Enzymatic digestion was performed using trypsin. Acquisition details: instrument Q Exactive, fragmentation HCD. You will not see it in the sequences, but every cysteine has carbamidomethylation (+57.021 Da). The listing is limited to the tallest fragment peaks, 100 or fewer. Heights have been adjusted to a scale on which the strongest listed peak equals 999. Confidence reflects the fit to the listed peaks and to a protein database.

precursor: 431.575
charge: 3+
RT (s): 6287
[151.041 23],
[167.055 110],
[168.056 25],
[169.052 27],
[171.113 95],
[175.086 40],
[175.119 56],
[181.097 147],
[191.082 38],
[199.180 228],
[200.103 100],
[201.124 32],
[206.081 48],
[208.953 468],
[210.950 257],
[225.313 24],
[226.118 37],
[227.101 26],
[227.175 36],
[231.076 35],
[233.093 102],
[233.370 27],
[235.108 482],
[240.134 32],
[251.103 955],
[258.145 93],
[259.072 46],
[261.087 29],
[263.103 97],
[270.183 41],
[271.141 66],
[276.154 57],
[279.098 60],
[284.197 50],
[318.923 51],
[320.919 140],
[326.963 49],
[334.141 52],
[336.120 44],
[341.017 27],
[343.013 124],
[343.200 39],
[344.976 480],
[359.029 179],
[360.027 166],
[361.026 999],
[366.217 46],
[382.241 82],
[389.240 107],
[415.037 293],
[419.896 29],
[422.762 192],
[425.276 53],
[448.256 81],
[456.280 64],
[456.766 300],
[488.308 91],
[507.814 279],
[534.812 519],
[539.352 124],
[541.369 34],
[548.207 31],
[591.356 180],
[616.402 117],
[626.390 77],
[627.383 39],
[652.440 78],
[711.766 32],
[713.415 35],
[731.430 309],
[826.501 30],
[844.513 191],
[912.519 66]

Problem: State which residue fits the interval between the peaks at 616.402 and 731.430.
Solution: The match is aspartate (D): gap 115.028, residue mass 115.027.

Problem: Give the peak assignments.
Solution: 251.103 (a(2)), 258.145 (y(2)-H2O), 261.087 (b(2)-H2O), 276.154 (y(2)), 279.098 (b(2)), 284.197 (int. GLI), 336.120 (b(3)), 343.200 (int. DKV), 366.217 (y(6) 2+), 389.240 (y(3)), 422.762 (y(7) 2+), 456.280 (int. IDKV), 488.308 (y(4)), 507.814 (y(9) 2+), 616.402 (y(5)), 713.415 (y(6)-H2O), 731.430 (y(6)), 826.501 (y(7)-H2O), 844.513 (y(7))

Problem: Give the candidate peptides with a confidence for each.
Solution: DYGLIDKVIEK
Match confidence: 99%
Competing matches: n/a

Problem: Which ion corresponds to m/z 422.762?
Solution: Assignment for m/z 422.762: y(7) 2+, i.e. the last 7 residues (IDKVIEK), charge 2+.

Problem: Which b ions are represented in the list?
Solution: b2 and b3.

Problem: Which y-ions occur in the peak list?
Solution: y2, y3, y4, y5, y6, y7 and y9.